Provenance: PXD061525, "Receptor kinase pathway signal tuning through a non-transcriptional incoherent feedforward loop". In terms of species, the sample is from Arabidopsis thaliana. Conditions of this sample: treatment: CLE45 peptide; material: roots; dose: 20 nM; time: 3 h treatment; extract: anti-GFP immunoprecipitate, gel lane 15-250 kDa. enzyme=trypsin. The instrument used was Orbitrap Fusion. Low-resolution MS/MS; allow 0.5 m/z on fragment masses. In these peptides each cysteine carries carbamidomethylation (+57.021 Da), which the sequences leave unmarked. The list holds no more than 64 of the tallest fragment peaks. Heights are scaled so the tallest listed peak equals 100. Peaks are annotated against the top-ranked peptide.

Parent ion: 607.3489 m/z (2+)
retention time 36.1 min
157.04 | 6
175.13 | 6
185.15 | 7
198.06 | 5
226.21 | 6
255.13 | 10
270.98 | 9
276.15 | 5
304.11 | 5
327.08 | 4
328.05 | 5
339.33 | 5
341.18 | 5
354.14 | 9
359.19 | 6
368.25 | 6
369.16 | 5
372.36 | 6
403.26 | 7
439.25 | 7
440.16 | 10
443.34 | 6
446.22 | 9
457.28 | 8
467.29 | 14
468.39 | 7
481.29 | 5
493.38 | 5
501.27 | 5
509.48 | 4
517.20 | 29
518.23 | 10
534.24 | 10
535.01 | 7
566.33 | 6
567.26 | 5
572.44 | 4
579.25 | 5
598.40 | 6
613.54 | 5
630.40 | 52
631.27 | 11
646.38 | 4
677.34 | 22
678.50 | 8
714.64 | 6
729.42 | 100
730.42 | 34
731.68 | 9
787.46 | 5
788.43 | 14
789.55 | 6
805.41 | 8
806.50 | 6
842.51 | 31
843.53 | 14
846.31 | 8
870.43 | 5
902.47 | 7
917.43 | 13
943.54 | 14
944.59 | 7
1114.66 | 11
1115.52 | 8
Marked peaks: 175.13 is y1, 255.13 is y2-NH3, 270.98 is b3, 341.18 is y3-H2O, 354.14 is b4-H2O, 359.19 is y3, 446.22 is y4, 457.28 is a5, 467.29 is b5-H2O, 517.20 is y5, 518.23 is y5 iso1, 566.33 is b6-H2O, 598.40 is precursor-H2O++, 630.40 is y6, 631.27 is y6 iso1, 729.42 is y7, 730.42 is y7 iso1, 842.51 is y8, 843.53 is y8 iso1, 943.54 is y9, 944.59 is y9 iso1, 1114.66 is y11, 1115.52 is y11 iso1
Possible sequences:
1) VGNTIVIASSPR	99%
Calculated monoisotopic mass: 1212.6826 Da; Precursor mass error: +0.5 ppm; Share of listed intensity explained: 59%; Measured neutral mass: 1212.683 Da; Stretches of unproven order: G2-N3, S10-P11